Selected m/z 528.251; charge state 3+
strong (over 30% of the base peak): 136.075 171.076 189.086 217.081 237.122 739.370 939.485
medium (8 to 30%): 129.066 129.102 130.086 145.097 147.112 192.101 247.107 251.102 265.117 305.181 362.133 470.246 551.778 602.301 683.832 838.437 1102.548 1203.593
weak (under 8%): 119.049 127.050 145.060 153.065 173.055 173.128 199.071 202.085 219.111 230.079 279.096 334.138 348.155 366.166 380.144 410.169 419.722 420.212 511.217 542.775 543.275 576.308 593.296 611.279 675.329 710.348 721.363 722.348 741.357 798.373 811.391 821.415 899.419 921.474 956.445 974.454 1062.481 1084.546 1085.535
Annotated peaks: y1 147.112; y3 305.181; y5 576.308; y6 739.370; y7 838.437; y7^2 419.722; y8 939.485; y8^2 470.246; y9 1102.548; y9^2 551.778; y10 1203.593; y10^2 602.301; y11^2 683.832; b2 217.081; b3 380.144; y1-18 129.102; y1-17 130.086; y6-18 721.363; y6-17 722.348; y7-17 821.415; y8-18 921.474; y9-18 1084.546; y9-18^2 542.775; y10-18^2 593.296; b2-18 199.071; b3-18 362.133; a2 189.086; internal-DG-28 145.060; internal-DG 173.055; internal-YT-28 237.122; internal-YT-18 247.107; internal-DY-28 251.102; internal-YT 265.117; internal-DY 279.096; internal-TYT-18 348.155; internal-TYT 366.166; Y immonium 136.075; y9-18^2 M+1 543.275
Candidate: TDYTYTVYRDGTK
ID confidence: 0.99
Calculated mass: 1581.7311 Da | Intensity explained: 78% | Bonds covered: 9 of 12 | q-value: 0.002 | Measured neutral mass: 1581.731 Da | Specificity: one end was not made by the enzyme | Order not shown by the fragments: T1-D2, R9-D10, G11-T12

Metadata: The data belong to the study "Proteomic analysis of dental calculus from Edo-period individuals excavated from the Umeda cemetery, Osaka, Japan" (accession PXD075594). Protease: trypsin. MS2 spectra: HCD, acquired on Q Exactive Plus.